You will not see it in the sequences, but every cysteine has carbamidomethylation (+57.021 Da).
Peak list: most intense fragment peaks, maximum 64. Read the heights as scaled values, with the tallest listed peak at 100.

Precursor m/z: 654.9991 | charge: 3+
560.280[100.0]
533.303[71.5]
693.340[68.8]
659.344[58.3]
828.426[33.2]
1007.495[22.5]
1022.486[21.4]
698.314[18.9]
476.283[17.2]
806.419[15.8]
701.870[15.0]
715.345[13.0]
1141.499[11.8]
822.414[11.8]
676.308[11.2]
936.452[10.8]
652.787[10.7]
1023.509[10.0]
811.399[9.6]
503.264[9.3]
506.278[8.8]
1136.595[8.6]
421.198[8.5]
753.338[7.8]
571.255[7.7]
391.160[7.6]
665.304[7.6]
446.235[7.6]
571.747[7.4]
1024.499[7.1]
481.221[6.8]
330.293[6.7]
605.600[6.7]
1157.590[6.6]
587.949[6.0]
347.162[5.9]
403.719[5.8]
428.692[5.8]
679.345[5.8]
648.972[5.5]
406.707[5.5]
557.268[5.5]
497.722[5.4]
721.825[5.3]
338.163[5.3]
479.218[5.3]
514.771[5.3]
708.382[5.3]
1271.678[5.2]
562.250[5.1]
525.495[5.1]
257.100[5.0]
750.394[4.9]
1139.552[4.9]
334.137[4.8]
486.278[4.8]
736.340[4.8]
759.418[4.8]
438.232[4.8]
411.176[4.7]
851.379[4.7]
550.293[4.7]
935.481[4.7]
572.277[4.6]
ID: AFLDNPGILSELCGTLSR
Certainty: fairly high
Modifications: only the fixed ones
Calculated monoisotopic mass: 1961.9881 Da
Error: -6.4 ppm
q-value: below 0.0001
From protein: Armadillo repeat-containing protein 6 (ARMC6, Q6NXE6)
Taxon: Homo sapiens
Stretches of unproven order: A1-N5, P6-G7, S10-E11, T15-R18
Fragment ions:
533.303 → y(5)
693.340 → y(6)
828.426 → b(8)
1022.486 → y(9)
698.314 → b(7)-NH3
476.283 → y(4)
806.419 → y(7)
701.870 → y(13)++
715.345 → b(7)
676.308 → y(6)-NH3
811.399 → b(8)-NH3
1157.590 → b(11)
403.719 → y(7)++
338.163 → y(6)-H2O++
750.394 → y(14)-NH3++
1139.552 → b(11)-H2O

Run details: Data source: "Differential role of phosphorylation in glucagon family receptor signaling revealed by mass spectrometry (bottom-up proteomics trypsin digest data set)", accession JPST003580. Derived from Homo sapiens. Experimental condition: strain: FreeStyle 293-F; material: cells; treatment: glucagon (1-29); dose: 1 µM; time: 10 min. Protease used: trypsin.